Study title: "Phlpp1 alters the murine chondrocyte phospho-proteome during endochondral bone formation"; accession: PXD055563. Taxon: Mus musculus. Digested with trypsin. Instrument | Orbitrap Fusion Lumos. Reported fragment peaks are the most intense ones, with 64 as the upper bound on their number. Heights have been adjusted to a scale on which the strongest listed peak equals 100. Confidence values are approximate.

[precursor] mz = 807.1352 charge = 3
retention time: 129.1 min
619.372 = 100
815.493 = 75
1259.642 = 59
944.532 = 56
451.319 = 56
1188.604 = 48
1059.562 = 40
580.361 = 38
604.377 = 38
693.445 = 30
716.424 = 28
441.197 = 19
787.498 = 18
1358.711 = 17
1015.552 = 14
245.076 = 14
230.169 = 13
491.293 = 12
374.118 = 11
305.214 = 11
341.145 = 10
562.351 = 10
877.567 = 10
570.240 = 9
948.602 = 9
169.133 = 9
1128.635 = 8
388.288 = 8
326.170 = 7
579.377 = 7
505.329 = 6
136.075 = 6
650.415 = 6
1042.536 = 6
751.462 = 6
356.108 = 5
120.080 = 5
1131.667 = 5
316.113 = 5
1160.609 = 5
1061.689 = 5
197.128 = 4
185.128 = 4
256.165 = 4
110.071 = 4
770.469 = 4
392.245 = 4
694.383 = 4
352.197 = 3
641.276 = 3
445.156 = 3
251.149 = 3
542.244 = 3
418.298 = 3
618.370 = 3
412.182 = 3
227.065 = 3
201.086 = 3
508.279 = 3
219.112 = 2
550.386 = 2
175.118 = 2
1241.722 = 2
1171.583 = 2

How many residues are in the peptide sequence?
Its length is 17 residues.

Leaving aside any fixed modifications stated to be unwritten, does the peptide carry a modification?
Yes, as follows: a TMTpro tag on the N-terminus and a TMTpro tag on K17.

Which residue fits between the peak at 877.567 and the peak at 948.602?
Observed difference: 71.035. Matching residue: alanine (A). Residue mass: 71.037.

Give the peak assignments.
451.32: y(1) +K(+304.21), 580.36: y(2) +E, 693.45: y(3) +L, 877.57: y(5) +AL, 948.60: y(6) +A, 1061.69: y(7) +I, 392.25: b(1) +(+304.21)-S, 505.33: b(2) +L, 619.37: b(3) +N, 716.42: b(4) +P, 815.49: b(5) +V, 944.53: b(6) +E, 1059.56: b(7) +D, 1188.60: b(8) +E, 1259.64: b(9) +A, 1358.71: b(10) +V, 562.35: y(2)-H2O, 1042.54: b(7)-NH3, 1171.58: b(8)-NH3, 787.50: a(5), 1160.61: a(8), 169.13: int(PV-CO), 185.13: int(IA), 197.13: int(PV), 201.09: int(EA), 227.07: int(ED-H2O), 245.08: int(ED), 256.17: int(IAA), 316.11: int(DEA), 326.17: int(PVE), 356.11: int(EDE-H2O), 374.12: int(EDE), 441.20: int(PVED), 445.16: int(EDEA), 570.24: int(PVEDE), 641.28: int(PVEDEA), 305.21: tag ion

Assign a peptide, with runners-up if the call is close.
{"(+304.21)-SLNPVEDEAVIAALLEK(+304.21)": "99%"}

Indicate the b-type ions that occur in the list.
b1, b2, b3, b4, b5, b6, b7, b8, b9 and b10.

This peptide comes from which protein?
RNA cytosine C(5)-methyltransferase NSUN2 (Nsun2, Q1HFZ0), residues 322 to 338.